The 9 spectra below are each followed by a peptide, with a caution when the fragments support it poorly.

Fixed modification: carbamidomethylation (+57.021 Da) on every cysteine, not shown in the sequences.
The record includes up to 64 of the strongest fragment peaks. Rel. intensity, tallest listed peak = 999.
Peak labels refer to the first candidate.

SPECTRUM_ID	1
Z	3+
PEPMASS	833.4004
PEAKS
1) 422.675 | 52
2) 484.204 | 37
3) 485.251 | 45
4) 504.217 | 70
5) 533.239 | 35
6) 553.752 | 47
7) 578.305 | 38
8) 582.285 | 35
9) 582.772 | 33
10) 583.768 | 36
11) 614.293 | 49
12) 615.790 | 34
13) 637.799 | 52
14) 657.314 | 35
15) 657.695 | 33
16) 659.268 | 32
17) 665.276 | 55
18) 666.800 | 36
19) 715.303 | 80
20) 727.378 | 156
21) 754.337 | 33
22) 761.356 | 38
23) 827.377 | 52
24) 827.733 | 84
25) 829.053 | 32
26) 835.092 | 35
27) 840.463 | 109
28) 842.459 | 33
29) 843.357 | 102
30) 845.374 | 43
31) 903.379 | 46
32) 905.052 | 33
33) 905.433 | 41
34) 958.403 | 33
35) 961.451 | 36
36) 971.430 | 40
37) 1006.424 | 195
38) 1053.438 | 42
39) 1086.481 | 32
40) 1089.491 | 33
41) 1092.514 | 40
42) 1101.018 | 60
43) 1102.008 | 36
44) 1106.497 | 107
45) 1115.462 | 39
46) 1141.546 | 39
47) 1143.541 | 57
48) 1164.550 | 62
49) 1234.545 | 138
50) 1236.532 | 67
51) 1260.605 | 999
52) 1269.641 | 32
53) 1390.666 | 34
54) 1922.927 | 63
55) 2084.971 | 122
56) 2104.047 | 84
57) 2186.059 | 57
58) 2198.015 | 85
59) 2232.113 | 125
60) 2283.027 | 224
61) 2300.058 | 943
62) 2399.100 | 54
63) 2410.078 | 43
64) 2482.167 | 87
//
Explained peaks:
* 485.251 = y3+ +YFR
* 614.293 = y4+ +E
* 727.378 = y5+ +I
* 840.463 = y6+ +L
* 578.305 = y9++ +SN[+0.9840]L
* 1269.641 = y10+ +N
* 961.451 = y16++
* 2084.971 = y17+ +Y
* 2300.058 = y19+ +TN
* 2283.027 = y19-NH3+
* 827.733 = prec-NH3+++
Proposed sequence: VVTNYNSAHDQNSN[+0.9840]LLIEYFR 0.65 or VVTNYNSAHDQN[+0.9840]SNLLIEYFR 0.25
Source protein: Protein-glutamine gamma-glutamyltransferase 2 (Tgm2, P21981)

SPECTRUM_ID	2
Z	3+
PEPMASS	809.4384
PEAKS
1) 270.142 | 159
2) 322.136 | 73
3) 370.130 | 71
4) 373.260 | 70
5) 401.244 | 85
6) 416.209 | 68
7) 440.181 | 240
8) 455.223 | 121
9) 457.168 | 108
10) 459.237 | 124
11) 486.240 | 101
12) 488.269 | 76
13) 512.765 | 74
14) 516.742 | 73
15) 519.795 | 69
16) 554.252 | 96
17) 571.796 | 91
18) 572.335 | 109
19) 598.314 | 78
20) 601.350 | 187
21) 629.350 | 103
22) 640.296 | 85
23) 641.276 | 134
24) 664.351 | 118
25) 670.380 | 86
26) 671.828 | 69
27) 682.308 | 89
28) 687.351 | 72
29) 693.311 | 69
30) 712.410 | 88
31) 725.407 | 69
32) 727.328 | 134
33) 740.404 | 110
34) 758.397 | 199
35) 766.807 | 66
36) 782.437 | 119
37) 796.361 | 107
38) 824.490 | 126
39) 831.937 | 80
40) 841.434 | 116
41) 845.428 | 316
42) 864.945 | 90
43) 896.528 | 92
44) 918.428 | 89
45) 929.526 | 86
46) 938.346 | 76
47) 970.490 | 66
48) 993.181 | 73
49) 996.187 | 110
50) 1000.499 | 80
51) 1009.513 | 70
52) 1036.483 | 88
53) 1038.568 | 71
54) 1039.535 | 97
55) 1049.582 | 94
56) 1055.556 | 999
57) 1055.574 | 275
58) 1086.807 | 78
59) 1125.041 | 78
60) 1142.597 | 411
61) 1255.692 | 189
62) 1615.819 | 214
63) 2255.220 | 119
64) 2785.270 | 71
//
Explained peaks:
* 459.237 = y3+ +FHR
* 572.335 = y4+ +L
* 687.351 = y5+ +D
* 758.397 = y6+ +A
* 845.428 = y7+ +S
* 1055.556 = y9+ +PL
* 1142.597 = y10+ +S
* 571.796 = y10++
* 1255.692 = y11+ +L
* 2255.220 = y22+
* 370.130 = b5-NH3+
* 440.181 = b6-H2O+
* 554.252 = b7-NH3+
* 640.296 = b8-H2O+
* 641.276 = b8-NH3+
Proposed sequence: GNSAGAISISSLILSPLSADLFHR 0.90
Mods: none
Source protein: Carboxylesterase 5A (Ces5a, Q6AW46)
Peptide ends: one end was not made by the enzyme

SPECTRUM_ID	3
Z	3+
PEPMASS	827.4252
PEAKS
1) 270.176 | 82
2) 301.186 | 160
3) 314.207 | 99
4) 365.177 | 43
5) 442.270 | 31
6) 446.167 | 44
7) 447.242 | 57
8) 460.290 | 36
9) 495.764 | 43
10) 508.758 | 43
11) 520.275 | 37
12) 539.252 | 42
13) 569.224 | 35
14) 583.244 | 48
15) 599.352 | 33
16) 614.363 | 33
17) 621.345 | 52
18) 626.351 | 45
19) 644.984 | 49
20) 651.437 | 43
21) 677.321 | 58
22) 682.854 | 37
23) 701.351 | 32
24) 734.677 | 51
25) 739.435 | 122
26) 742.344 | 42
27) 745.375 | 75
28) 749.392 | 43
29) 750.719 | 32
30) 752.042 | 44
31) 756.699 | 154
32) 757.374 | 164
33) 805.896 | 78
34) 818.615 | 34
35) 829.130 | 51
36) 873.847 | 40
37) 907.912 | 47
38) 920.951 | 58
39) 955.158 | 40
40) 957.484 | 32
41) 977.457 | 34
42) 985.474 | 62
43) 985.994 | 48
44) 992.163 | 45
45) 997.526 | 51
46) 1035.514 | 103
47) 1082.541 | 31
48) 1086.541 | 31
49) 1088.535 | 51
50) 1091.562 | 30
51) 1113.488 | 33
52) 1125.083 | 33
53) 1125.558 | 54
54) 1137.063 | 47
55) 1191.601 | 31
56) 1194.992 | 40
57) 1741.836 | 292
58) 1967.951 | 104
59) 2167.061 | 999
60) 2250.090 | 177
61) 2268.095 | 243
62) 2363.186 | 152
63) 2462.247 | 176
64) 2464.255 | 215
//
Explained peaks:
* 301.186 = y3+ +PGK
* 701.351 = y7+
* 805.896 = y15++
* 1741.836 = y16+ +M
* 920.951 = y17++ +V
* 1035.514 = y19++ +TQ
* 2167.061 = y20+ +P
* 2268.095 = y21+ +T
* 314.207 = b3+ +VLT
* 739.435 = b7+
* 2250.090 = y21-H2O+
* 1125.558 = y21-H2O++
* 2363.186 = y22-H2O+
* 446.167 = internal SWDG
Proposed sequence: VLTPTQVMNRPS[-18.0106]SISWDGLDPGK 0.10 or VLTPTQVMNRPSSIS[-18.0106]WDGLDPGK 0.10 or VLTPTQVMNRPSS[-18.0106]ISWDGLDPGK 0.10

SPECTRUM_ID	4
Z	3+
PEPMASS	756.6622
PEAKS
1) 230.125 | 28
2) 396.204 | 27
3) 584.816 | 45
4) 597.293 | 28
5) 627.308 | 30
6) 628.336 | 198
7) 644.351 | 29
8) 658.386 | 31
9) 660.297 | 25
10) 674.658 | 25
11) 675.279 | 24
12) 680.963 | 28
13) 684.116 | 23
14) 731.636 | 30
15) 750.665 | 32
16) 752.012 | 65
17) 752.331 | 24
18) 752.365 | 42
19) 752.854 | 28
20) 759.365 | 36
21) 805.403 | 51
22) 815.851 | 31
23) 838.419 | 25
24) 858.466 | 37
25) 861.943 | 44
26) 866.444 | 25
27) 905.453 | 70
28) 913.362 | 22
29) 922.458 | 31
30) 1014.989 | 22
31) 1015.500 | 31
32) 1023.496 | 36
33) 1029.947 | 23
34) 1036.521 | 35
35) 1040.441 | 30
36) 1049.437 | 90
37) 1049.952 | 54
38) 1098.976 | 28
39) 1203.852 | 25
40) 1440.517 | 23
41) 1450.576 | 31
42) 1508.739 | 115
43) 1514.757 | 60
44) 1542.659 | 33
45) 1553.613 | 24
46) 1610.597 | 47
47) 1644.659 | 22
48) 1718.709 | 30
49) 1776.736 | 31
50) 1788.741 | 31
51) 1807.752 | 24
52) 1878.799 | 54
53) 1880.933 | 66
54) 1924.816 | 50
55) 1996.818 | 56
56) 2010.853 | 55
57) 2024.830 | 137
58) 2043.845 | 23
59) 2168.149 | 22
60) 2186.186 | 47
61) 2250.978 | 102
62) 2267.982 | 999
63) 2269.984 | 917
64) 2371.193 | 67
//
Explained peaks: -
Proposed sequence: not identified

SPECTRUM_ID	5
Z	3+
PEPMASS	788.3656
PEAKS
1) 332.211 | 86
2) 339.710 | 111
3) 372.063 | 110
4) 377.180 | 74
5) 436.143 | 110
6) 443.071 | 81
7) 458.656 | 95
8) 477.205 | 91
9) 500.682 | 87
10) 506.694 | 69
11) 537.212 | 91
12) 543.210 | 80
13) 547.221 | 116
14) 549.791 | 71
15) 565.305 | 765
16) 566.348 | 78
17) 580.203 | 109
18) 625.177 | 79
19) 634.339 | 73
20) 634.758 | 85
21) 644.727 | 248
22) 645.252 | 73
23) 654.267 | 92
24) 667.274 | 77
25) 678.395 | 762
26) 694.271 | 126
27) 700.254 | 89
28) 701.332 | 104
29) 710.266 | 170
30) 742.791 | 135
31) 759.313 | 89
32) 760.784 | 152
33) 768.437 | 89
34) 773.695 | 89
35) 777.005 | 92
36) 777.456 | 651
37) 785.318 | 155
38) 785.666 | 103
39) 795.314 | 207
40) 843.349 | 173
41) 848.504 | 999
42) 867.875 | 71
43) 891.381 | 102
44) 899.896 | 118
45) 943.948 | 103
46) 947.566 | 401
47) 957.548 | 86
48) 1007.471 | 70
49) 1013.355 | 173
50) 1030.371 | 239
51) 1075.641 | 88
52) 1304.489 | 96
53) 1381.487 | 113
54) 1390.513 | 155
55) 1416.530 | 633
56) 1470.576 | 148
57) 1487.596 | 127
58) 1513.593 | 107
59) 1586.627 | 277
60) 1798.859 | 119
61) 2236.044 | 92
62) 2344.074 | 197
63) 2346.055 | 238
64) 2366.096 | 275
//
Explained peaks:
* 565.305 = y5+
* 678.395 = y6+ +I
* 777.456 = y7+ +V
* 848.504 = y8+ +A
* 947.566 = y9+ +V
* 1075.641 = y10+ +Q
* 943.948 = y17++
* 477.205 = b4+
* 1416.530 = b12+
* 1586.627 = b14+ +VA
* 547.221 = b5-NH3+
Proposed sequence: QGQYSPM[+15.9949]AIEEQVAVIYAGVR with a calcium ion in place of two protons (+37.947 Da); the site is not settled 0.30 or QGQYSP[+15.9949]MAIEEQVAVIYAGVR with a calcium ion in place of two protons (+37.947 Da); the site is not settled 0.10

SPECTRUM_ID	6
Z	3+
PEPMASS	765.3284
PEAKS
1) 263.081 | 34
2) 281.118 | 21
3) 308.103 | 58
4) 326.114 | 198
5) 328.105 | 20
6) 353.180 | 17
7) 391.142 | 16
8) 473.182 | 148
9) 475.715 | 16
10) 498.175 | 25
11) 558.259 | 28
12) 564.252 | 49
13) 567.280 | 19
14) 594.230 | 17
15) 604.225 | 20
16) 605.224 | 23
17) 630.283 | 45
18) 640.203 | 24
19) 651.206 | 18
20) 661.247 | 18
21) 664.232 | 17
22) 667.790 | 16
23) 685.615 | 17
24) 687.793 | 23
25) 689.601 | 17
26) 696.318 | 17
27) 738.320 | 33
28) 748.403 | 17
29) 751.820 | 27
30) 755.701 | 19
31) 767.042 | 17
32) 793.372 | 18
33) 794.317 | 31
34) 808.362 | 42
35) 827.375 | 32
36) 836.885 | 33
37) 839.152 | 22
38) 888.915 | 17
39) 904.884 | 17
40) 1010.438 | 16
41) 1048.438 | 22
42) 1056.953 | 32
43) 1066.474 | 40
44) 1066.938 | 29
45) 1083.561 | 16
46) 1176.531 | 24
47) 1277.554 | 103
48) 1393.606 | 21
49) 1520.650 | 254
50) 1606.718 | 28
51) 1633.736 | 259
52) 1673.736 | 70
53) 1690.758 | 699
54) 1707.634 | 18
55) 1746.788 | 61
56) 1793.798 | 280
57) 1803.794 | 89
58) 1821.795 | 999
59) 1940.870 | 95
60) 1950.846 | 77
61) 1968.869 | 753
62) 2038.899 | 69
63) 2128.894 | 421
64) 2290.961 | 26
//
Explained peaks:
* 326.114 = y2+ +CF
* 473.182 = y3+ +F
* 604.225 = y4+ +M
* 661.247 = y5+ +G
* 1277.554 = b11+
* 1520.650 = b13+ +DQ
* 1633.736 = b14+ +I
* 1690.758 = b15+ +G
* 1821.795 = b16+ +M
* 1968.869 = b17+ +F
* 2128.894 = b18+ +C
* 594.230 = b6-H2O+
* 630.283 = b11-H2O++
* 687.793 = b12-H2O++
* 751.820 = b13-H2O++
* 808.362 = b14-H2O++
* 1673.736 = b15-NH3+
* 1803.794 = b16-H2O+
* 1950.846 = b17-H2O+
* 1793.798 = a16+
* 1940.870 = a17+
Proposed sequence: EGSSHNWQHITDQIGMFCF 0.90
Mods: only the fixed ones
Source protein: Aspartate aminotransferase, mitochondrial (Got2, P05202)
Peptide ends: one end was not made by the enzyme

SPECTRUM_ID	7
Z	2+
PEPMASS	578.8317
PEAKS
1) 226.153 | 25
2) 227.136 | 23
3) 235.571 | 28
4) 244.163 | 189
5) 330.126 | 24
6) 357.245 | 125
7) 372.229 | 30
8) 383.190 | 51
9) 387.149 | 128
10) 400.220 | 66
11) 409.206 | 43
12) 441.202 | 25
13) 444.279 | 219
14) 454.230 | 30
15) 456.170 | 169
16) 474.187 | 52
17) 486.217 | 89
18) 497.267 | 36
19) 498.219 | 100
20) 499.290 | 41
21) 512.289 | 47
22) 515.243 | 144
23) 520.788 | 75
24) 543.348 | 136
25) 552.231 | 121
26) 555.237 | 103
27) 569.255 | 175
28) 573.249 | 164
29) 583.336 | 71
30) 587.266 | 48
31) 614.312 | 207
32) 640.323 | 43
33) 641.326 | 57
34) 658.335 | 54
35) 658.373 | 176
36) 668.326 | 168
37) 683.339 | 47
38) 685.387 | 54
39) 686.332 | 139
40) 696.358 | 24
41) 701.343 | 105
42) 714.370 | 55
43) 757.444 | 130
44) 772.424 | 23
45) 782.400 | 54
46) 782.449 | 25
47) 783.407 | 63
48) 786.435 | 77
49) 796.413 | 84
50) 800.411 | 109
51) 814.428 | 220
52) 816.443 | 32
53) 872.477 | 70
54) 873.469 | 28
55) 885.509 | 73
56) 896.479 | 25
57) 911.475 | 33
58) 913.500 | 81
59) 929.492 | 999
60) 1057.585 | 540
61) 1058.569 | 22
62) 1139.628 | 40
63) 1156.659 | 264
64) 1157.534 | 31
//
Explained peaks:
* 244.163 = y2+ +PK
* 357.245 = y3+ +L
* 444.279 = y4+ +S
* 543.348 = y5+ +V
* 658.373 = y6+ +D
* 757.444 = y7+ +V
* 872.477 = y8+ +D
* 929.492 = y9+ +G
* 1057.585 = y10+ +K
* 400.220 = b4+
* 499.290 = b5+ +V
* 614.312 = b6+ +D
* 800.411 = b8+ +VS
* 913.500 = b9+ +L
* 226.153 = y2-H2O+
* 227.136 = y2-NH3+
* 911.475 = y9-H2O+
* 520.788 = y10-NH3++
* 383.190 = b4-NH3+
* 696.358 = b7-NH3+
* 782.400 = b8-H2O+
* 896.479 = b9-NH3+
* 497.267 = b10-NH3++
* 1156.659 = prec+
* 330.126 = internal DVD
* 387.149 = internal GDVD
Proposed sequence: VKGDVDVSLPK 0.75 or VKGDVDVTVPK 0.10

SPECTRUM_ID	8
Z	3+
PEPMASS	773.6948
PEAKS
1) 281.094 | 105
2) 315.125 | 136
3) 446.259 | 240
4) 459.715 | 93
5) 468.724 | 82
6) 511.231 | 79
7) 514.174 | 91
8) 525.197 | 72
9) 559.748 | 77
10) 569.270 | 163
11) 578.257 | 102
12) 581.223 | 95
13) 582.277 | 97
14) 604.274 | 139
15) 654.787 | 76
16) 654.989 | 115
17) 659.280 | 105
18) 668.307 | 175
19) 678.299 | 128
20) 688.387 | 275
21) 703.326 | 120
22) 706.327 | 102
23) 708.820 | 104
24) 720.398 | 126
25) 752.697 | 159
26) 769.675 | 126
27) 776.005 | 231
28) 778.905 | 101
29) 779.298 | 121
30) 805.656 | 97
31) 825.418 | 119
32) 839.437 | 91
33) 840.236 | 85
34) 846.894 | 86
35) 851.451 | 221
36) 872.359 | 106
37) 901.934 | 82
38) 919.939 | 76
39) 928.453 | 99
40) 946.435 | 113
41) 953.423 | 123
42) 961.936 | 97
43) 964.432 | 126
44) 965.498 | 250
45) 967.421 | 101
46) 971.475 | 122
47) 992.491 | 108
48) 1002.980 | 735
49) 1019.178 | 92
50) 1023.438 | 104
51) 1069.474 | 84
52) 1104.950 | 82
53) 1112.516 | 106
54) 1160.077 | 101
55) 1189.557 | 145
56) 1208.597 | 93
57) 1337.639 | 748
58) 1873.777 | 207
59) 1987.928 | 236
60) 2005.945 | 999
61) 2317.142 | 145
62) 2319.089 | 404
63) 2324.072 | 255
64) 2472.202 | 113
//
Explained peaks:
* 446.259 = y4+
* 688.387 = y6+ +EL
* 851.451 = y7+ +Y
* 965.498 = y8+ +N
* 1112.516 = y9+ +M[+15.9949]
* 1337.639 = y12+ +PGA
* 1002.980 = y18++
* 315.125 = b3+ +EGQ
* 604.274 = b12++
* 1987.928 = y18-NH3+
* 964.432 = b9-H2O+
* 559.748 = b11-H2O++
* 1189.557 = b12-H2O+
* 872.359 = b16-NH3++
Proposed sequence: EGQPAFHNTPGAM[+15.9949]NYELPTTK 0.90
Mods: oxidation on M13
Source protein: Prominin-1 (Prom1, O54990)
Peptide ends: one end was not made by the enzyme

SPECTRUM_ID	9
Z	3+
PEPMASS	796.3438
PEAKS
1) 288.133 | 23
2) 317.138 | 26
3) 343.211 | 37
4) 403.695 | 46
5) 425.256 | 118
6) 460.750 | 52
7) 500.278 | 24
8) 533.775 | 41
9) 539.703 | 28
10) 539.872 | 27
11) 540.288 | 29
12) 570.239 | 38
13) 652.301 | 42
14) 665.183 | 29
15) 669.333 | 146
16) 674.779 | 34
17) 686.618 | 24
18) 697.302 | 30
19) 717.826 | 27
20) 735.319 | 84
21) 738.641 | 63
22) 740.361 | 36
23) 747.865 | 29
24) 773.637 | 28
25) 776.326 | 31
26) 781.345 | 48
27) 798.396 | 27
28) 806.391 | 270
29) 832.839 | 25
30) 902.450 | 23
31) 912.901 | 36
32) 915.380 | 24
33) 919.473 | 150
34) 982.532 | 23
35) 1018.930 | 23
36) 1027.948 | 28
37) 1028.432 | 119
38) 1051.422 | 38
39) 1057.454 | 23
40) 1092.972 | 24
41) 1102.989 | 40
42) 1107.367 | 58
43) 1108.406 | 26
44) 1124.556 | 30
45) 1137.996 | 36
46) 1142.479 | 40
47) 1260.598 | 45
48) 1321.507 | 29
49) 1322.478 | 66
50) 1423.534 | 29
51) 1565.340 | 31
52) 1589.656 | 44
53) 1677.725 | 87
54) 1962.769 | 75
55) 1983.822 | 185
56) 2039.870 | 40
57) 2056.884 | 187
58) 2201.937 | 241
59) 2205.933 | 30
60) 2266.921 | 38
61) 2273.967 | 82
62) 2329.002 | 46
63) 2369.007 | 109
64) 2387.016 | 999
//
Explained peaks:
* 425.256 = y3+ +HLR
* 540.288 = y4+ +D
* 669.333 = y5+ +E
* 806.391 = y6+ +H
* 403.695 = y6++
* 919.473 = y7+ +I
* 533.775 = y8++ +F
* 781.345 = y13++
* 1983.822 = y16+ +CFD
* 1027.948 = y17++ +A
* 2201.937 = y18+ +F
* 1962.769 = b17+
* 652.301 = y5-NH3+
* 902.450 = y7-NH3+
* 1018.930 = y17-H2O++
* 1092.972 = y18-NH3++
* 2387.016 = prec+
Proposed sequence: NAFACFDEEASGFIHEDHLR with a sodium ion in place of a proton (+21.982 Da); the site is not settled 0.90
Source protein: Myosin regulatory light polypeptide 9 (Myl9, Q9CQ19)

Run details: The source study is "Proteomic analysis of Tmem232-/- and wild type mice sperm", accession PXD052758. Sampled organism(s): Mus musculus. Digestion: trypsin. For these measurements the instrument was timsTOF Pro. The peak lists were processed by MaxQuant, which moves fragments of known charge to their 1+ m/z.